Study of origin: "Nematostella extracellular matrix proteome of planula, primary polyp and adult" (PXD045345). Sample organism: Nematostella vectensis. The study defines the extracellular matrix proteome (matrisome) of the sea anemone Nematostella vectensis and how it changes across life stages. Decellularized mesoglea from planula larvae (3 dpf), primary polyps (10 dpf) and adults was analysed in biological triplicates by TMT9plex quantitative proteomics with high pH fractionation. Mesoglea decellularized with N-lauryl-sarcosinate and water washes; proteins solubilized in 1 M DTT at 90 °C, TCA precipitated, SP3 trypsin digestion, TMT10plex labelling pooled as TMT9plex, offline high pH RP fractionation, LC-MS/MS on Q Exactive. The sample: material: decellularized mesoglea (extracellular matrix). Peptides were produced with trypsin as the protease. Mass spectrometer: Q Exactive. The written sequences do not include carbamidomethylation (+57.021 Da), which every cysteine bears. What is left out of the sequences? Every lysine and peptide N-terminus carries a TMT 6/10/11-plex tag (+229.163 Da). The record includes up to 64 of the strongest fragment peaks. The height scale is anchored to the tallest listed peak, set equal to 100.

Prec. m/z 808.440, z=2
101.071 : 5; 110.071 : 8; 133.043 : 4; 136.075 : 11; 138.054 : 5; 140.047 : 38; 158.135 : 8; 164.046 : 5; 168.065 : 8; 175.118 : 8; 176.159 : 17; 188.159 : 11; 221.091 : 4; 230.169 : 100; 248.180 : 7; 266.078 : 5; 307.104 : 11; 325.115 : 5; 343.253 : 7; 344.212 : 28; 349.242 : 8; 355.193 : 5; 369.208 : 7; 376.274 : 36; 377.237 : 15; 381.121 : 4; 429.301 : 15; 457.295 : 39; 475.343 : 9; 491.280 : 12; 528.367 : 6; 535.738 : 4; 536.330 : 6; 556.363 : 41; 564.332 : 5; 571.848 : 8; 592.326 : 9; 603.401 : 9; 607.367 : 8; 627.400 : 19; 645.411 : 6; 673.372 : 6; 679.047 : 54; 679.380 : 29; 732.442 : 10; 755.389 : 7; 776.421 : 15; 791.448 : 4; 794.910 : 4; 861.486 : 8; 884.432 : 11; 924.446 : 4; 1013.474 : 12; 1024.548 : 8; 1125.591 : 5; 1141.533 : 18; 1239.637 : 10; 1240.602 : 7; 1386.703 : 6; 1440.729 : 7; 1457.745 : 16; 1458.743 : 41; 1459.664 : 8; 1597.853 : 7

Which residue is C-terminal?
Lysine (K).

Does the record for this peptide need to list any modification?
No, nothing to report.

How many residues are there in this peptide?
Residue count: 9.

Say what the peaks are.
{"376.27": "y1 +K", "475.34": "y2 +V", "603.40": "y3 +Q", "732.44": "y4 +E", "861.49": "y5 +E", "1024.55": "y6 +Y", "1125.59": "y7 +T", "1239.64": "y8 +N", "377.24": "b1 +F", "491.28": "b2 +N", "592.33": "b3 +T", "755.39": "b4 +Y", "884.43": "b5 +E", "1013.47": "b6 +E", "1141.53": "b7 +Q", "1240.60": "b8 +V", "349.24": "a1", "564.33": "a3", "101.07": "immonium Q", "136.08": "immonium Y", "230.17": "cleaved tag"}

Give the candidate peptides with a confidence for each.
FNTYEEQVK (0.99)